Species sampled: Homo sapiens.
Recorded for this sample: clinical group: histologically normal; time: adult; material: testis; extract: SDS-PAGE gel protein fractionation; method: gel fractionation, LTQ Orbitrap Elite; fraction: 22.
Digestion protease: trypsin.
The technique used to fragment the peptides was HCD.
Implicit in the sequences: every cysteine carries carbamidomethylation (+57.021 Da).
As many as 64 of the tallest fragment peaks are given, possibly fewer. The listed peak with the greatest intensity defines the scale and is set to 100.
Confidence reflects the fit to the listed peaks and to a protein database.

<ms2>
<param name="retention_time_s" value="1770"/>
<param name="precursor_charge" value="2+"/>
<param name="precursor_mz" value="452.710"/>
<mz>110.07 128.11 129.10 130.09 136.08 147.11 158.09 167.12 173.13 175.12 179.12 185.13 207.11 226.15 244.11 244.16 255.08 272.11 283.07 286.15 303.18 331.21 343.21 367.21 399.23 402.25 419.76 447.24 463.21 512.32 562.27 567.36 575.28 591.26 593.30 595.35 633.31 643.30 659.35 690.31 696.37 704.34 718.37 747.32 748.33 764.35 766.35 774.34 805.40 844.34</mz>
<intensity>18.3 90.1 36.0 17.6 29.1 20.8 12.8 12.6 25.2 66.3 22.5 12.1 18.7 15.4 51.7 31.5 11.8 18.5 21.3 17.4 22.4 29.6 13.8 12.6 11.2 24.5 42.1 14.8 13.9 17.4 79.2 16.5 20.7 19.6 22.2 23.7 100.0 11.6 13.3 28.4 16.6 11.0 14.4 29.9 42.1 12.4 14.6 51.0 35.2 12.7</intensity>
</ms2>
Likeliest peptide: (+43.01)-NGGACARR, 60%
Assignments: y1 (175.12) | y1-NH3 (158.09)